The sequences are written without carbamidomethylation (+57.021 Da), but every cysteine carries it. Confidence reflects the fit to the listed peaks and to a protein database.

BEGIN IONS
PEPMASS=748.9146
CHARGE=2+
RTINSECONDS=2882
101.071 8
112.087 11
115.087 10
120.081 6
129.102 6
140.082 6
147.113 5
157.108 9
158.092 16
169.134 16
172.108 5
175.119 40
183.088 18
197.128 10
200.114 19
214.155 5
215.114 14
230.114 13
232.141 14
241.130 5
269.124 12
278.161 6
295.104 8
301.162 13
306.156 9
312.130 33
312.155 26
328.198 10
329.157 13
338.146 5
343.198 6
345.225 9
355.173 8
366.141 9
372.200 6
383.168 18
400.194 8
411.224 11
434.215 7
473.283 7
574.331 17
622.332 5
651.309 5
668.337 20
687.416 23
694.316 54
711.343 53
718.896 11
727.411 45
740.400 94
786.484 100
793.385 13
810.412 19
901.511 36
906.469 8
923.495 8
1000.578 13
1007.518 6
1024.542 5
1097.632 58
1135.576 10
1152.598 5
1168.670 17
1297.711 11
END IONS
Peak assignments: y1 +R 175.119, y2 +G 232.141, y3 +I 345.225, y4 +Q 473.283, y5 +T 574.331, y6 +L 687.416, y7 +V 786.484, y8 +D 901.511, y9 +V 1000.578, y10 +P 1097.632, y11 +A 1168.670, y12 +E 1297.711, b1 +[Carbamyl]-R 200.114, b2 +E 329.157, b3 +A 400.194, b6 +PVD 711.343, b7 +V 810.412, b8 +L 923.495, b9 +T 1024.542, b10 +Q 1152.598, y1-H2O 157.108, y1-NH3 158.092, y2-NH3 215.114, y3-NH3 328.198, b2-NH3 312.130, b3-NH3 383.168, b6-NH3 694.316, b7-NH3 793.385, b8-NH3 906.469, b9-NH3 1007.518, b10-NH3 1135.576, a2 301.162, a3 372.200, precursor-NH3++ 740.400, int PV-CO 169.134, int PV 197.128, int TQ 230.114, int PVD 312.155, int LTQ 343.198, int PVDV 411.224, imm. Q 101.071, imm. R-NH3 112.087
Proposed peptides:
* [Carbamyl]-REAPVDVLTQIGR 0.99
Matched intensity: 80%
Bonds covered: 12 of 12
Protein match: Voltage-gated monoatomic cation channel TMEM109 (TMEM109, Q9BVC6)
Protein positions: 47-59
Taxon: Homo sapiens
Neutral mass: 1495.815 Da
Order not fixed by the main ion series: none

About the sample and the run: The sample comes from Homo sapiens. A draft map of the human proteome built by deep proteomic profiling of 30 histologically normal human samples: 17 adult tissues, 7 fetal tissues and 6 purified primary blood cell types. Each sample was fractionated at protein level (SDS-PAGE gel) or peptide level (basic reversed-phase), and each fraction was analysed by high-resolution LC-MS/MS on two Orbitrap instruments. Conditions of this sample: clinical group: histologically normal; time: adult; material: CD4+ T cells; extract: basic reversed-phase peptide fractionation; method: basic reversed-phase fractionation, LTQ Orbitrap Velos; fraction: 12. Enzymatic digestion was performed using trypsin. Fragmented by HCD.